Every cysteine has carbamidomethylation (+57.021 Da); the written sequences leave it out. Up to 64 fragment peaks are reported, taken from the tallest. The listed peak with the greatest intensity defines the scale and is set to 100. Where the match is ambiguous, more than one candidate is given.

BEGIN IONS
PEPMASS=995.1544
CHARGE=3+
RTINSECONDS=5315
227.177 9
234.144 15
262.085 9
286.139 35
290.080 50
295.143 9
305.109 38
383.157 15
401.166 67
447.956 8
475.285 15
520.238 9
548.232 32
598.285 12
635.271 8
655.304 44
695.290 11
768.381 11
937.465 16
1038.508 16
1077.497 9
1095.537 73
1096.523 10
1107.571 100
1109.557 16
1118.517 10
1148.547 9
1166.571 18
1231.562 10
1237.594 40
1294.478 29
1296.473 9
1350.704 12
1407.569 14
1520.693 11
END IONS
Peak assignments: y2 (234.144), a2 (262.085), b2 (290.080), y5 (475.285), b6-CH4SO (598.285), y9 (937.465), y10 (1038.508), y11 (1095.537), y22-NH3^2 (1109.557), y12-H2O (1148.547), y12 (1166.571), y13 (1237.594), y14 (1350.704), b13 (1407.569), b14 (1520.693)
Best match: [Formyl]-NM[Oxidation]ITGTSQADCAILIIAAGTGEFEAGISK - 0.35; alternatively something else - 0.65

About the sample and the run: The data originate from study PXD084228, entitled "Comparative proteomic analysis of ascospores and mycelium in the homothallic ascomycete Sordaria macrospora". The sample analysed here came from Sordaria macrospora. Digestion protease: trypsin. Measured on Q Exactive HF (HCD).